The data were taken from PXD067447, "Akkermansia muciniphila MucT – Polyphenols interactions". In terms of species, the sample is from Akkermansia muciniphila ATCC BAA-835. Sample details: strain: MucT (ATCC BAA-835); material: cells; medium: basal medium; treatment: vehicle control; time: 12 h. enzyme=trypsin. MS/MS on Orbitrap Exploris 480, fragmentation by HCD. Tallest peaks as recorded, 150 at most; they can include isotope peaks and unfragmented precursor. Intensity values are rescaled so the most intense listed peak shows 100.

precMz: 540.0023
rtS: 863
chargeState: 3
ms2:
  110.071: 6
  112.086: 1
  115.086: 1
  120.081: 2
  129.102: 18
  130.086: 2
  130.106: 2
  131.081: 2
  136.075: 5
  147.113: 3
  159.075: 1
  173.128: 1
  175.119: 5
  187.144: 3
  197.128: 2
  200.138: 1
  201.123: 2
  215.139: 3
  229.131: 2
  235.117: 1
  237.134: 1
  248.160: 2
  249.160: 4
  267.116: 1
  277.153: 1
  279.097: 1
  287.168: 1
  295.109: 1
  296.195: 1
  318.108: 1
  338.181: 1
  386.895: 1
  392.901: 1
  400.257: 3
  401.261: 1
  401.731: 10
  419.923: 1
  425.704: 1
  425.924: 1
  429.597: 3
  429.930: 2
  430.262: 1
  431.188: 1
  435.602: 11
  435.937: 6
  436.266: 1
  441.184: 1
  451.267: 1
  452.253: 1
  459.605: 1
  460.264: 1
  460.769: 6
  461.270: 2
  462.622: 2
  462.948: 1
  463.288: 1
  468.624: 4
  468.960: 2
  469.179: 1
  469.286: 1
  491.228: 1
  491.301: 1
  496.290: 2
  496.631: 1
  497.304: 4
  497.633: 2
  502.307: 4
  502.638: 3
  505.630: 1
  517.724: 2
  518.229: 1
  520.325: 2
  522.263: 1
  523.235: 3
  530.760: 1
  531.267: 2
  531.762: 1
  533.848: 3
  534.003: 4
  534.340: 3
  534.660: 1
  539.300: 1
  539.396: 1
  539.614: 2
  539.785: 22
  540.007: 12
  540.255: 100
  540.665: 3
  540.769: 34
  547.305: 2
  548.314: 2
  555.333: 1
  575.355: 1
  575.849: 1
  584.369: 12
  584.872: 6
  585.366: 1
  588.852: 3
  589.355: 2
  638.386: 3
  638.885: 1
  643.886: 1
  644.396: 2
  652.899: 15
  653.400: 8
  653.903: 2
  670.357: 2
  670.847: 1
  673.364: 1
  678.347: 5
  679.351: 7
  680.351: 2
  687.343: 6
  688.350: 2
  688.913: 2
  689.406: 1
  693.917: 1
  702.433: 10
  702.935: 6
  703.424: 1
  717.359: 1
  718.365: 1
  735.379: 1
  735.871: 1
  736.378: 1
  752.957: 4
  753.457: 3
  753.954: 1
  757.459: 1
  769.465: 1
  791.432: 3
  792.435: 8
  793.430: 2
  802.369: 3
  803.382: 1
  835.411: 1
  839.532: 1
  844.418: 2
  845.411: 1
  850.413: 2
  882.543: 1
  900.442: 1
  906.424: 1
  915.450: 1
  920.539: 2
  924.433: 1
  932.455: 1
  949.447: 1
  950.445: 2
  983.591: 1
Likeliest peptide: ITVHTARPGLVIGRK
Probability correct: 0.99
PTMs: none; Explained intensity: 29%; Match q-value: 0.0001; Order taken from the database: A6-R14
Peak identities: 129.102 (y1-H2O), 652.899 (y12^2), 584.369 (y11^2), 435.602 (y12^3), 702.433 (y13^2), 653.400 (y12^2+i), 584.872 (y11^2+i), 110.071 (Imm-H), 435.937 (y12^3+i), 702.935 (y13^2+i), 502.307 (y14^3), 752.957 (y14^2), 534.003 (parent-H2O^3), 468.624 (y13^3), 147.113 (y1), 534.340 (parent-H2O^3+i), 753.457 (y14^2+i), 187.144 (a2), 533.848 (y10^2), 502.638 (y14^3+i), 215.139 (b2), 197.128 (b2-H2O), 130.106 (y1-H2O+i), 468.960 (y13^3+i), 130.086 (y1-NH3), 653.903 (y12^2+2i), 112.086 (Imm-R-NH3), 753.954 (y14^2+2i), 693.917 (y13-NH3^2), 296.195 (b3-H2O), 451.267 (b4), 338.181 (internal TVH)
Further peaks fit a co-eluting peptide: SAKIMGEITK [z=2] - 159.075 (b2), 248.160 (y2), 400.257 (b4), 547.305 (y5), 678.347 (y6), 717.359 (b7), 791.432 (y7)